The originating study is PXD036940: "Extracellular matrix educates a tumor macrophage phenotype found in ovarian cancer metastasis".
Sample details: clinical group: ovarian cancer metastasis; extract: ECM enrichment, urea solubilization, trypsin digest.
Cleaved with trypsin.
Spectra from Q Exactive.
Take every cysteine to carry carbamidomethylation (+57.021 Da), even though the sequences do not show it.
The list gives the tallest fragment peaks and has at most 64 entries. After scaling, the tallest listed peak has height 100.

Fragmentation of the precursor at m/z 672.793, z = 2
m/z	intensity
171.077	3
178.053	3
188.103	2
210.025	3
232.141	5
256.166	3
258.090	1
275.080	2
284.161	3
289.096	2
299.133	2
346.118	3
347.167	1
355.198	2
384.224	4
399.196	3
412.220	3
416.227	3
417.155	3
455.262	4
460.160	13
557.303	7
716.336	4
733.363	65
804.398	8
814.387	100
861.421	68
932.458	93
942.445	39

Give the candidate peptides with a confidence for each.
(carb)-ACQGAPCPIDGR
Confidence: 90%
Other possibilities: none in contention

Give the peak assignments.
- y2, 232.141
- b2, 275.080
- int(CQG), 346.118
- y3, 347.167
- int(CQGA), 417.155
- b4, 460.160
- y5, 557.303
- y7, 814.387
- y9, 942.445